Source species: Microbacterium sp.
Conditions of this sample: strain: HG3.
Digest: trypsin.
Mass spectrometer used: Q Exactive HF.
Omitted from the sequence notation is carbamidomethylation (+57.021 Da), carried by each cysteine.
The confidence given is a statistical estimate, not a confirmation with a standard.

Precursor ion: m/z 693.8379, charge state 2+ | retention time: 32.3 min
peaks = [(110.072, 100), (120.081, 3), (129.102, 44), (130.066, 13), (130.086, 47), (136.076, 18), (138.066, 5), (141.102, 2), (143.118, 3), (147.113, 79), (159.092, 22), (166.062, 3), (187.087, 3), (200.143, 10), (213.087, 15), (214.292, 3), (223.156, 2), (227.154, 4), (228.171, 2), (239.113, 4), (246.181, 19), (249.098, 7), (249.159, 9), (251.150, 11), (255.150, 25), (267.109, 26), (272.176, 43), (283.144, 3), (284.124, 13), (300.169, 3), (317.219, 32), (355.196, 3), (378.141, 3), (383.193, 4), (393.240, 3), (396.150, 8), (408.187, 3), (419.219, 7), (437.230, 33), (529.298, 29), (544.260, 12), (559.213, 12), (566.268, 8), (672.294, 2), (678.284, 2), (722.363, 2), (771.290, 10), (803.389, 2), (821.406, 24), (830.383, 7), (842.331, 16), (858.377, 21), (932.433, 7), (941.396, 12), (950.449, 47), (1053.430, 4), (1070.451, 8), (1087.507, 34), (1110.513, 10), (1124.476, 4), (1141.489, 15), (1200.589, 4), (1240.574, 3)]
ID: WLHEEYPDAVK
How sure: firm, 99%
Next best: nothing close
Modified residues: none
Monoisotopic mass: 1385.6616 Da
Precursor mass error: -0.2 ppm
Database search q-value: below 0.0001
Precursor neutral mass: 1385.661 Da
What each peak is:
110.072,H immonium
129.102,y1-18
130.086,y1-17
136.076,Y immonium
147.113,y1
159.092,W immonium
213.087,internal PD
223.156,internal LH-28
228.171,y2-18
239.113,internal HE-28
246.181,y2
249.098,internal HE-18
251.150,internal LH
267.109,internal HE
272.176,a2
284.124,internal PDA
300.169,b2
317.219,y3
378.141,internal HEE-18
383.193,internal PDAV
396.150,internal HEE
419.219,b3-18
437.230,b3
529.298,y5
544.260,y9^2
559.213,internal HEEY
566.268,b4
803.389,y7-18
821.406,y7
830.383,a6
858.377,b6
932.433,y8-18
950.449,y8
1070.451,b8
1087.507,y9
1141.489,b9
1200.589,y10
1240.574,b10